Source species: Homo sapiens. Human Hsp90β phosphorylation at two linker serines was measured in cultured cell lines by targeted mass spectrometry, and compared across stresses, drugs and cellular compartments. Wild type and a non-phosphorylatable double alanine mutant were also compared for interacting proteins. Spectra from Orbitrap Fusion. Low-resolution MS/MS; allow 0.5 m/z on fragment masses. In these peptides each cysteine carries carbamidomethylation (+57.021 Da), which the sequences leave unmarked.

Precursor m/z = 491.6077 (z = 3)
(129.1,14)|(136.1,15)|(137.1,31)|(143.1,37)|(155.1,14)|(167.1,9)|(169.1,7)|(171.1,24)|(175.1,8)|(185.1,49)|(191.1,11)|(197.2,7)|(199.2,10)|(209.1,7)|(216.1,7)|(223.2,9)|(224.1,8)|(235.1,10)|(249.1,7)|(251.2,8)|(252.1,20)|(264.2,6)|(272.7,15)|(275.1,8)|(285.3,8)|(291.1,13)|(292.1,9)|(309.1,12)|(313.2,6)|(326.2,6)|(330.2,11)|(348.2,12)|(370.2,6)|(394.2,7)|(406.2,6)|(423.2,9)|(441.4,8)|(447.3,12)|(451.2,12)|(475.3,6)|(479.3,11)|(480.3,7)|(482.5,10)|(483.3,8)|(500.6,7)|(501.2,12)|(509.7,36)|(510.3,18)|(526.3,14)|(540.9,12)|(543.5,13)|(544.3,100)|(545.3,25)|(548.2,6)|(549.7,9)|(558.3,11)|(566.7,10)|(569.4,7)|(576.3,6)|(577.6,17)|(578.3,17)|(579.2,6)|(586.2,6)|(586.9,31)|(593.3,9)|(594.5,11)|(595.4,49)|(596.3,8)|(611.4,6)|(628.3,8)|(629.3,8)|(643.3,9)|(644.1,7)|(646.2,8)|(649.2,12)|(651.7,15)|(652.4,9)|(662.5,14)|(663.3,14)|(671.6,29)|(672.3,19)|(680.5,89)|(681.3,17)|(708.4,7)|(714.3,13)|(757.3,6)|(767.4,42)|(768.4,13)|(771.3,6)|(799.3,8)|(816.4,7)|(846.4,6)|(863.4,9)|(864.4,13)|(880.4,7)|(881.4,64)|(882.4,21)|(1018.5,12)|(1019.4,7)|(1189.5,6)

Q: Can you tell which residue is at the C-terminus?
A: R, arginine.

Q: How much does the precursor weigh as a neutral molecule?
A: Neutral mass: 1471.801 Da; formula: (m/z − 1.00728) × 3.

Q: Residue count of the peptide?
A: Number of residues: 13.

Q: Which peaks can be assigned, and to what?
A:
* 136.1 = Imm-Y
* 143.1 = a2
* 167.1 = y1-H2O
* 171.1 = b2
* 185.1 = y1
* 272.7 = y4²⁺
* 313.2 = a4
* 330.2 = y2-H2O
* 348.2 = y2
* 441.4 = y7²⁺
* 447.3 = y3
* 509.7 = y8²⁺
* 526.3 = y4-H2O
* 544.3 = y4
* 545.3 = y4 13C
* 566.7 = y9²⁺
* 595.4 = y10²⁺
* 663.3 = y5-NH3
* 680.5 = y5 or y12²⁺
* 767.4 = y6
* 768.4 = y6 13C
* 881.4 = y7
* 882.4 = y7 13C
* 1018.5 = y8
* 1019.4 = y8 13C
* 1189.5 = y10

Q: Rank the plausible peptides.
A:
1. IGIGNHNSK(+8.01)PVYR(+10.01) (99%)